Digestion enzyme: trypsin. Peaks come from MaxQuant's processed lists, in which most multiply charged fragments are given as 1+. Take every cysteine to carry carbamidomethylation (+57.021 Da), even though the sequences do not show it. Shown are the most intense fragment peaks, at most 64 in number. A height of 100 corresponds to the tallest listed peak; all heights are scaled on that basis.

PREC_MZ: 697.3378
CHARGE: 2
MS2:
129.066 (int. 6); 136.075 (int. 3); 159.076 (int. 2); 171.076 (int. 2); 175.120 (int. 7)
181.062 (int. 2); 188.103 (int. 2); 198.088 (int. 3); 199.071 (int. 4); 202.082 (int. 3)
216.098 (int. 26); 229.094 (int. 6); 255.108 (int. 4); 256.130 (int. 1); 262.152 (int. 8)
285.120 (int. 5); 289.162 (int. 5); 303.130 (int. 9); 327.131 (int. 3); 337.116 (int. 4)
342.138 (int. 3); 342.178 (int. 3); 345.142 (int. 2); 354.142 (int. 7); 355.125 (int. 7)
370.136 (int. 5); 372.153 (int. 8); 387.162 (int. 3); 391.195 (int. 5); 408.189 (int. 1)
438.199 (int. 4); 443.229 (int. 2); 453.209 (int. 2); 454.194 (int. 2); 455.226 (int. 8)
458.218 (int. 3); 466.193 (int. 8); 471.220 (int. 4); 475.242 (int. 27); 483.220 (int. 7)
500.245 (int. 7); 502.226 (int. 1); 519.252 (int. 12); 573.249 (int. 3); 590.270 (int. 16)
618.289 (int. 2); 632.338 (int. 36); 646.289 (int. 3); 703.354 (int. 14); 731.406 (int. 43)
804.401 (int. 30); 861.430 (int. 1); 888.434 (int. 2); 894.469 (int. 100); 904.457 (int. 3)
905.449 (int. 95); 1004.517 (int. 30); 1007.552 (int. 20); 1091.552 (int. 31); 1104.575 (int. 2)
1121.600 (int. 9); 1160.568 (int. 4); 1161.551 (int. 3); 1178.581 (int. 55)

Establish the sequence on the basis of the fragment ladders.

Given a precursor m/z of 697.3378 and a charge of 2+, the neutral mass equals 1392.661 Da.

With water plus a proton (19.018) as the starting point, the y ladder from the C-terminus reads:
y1 175.120: +156.102 = R
y2 289.162: +114.042 = N
y3 475.242: +186.080 = W
y5 703.354: +228.112 = a mass that would fit D + L/I, or E + V, or M + P
y7 905.449: +202.095 = a mass that would fit A + M, or T + T
y8 1004.517: +99.068 = V
y9 1091.552: +87.035 = S
y10 1178.581: +87.029 = S
Intact peptide (MH+) less the final y ion: 215.09 = a mass that would fit N + T, or Q + S

Stepping through the b ions from the N-terminus, beginning from a proton (1.007):
b2 216.098: +215.091 = a mass that would fit N + T, or Q + S
b3 303.130: +87.032 = S

The steps fix {215.091}SSV{202.095}{228.112}WNR, where a mass stands for residues that they leave open.

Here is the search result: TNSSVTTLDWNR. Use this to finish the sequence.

Gap 215.091 -> TN (215.091)
Gap 202.095 -> TT (202.095)
Gap 228.112 -> LD (228.111)
Its calculated mass is 1392.663 Da, and the precursor gives 1392.661.

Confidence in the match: very strong
Assigned peaks: y1 175.120; a2 188.103; b2-H2O 198.088; b2-NH3 199.071; int NS 202.082; b2 216.098; b3-H2O 285.120; y2 289.162; b3 303.130; b4-H2O 372.153; y3-NH3 458.218; b5-H2O 471.220; y3 475.242; b6-NH3 573.249; y5 703.354; y7 905.449; y8 1004.517; y9 1091.552; y10-H2O 1160.568; y10-NH3 1161.551; y10 1178.581